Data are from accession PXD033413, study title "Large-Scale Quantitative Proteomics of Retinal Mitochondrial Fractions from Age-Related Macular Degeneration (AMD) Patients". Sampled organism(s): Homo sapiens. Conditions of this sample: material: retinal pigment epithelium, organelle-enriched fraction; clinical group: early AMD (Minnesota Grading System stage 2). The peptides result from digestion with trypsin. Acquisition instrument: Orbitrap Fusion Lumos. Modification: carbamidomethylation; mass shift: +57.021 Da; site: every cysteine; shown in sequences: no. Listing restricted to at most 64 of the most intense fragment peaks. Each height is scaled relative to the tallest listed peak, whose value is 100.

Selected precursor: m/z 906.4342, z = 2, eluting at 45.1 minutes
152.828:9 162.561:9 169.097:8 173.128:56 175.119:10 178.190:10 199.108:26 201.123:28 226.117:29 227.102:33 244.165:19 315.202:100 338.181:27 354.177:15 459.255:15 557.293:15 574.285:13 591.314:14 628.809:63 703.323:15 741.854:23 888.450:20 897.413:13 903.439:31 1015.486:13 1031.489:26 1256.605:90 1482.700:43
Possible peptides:
  SLEPEPQQSLEDGSPAK, 0.99
PTMs: none | Calculated mass: 1810.8585 Da | Cleavages seen: 9 of 16 | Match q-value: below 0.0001 | Order taken from the database: S1-L2, P4-E5, P6-Q7, S9-L10, G13-S14, P15-K17
Peak assignments: 315.202 = y3 +PAK; 459.255 = y5 +GS; 574.285 = y6 +D; 703.323 = y7 +E; 903.439 = y9 +SL; 1031.489 = y10 +Q; 1256.605 = y12 +PQ; 628.809 = y12(2+); 1482.700 = y14 +PE; 741.854 = y14(2+); 201.123 = b2 +SL; 173.128 = a2; 169.097 = internal PA; 199.108 = internal EP-28; 226.117 = internal PQ; 227.102 = internal EP; 354.177 = internal PQQ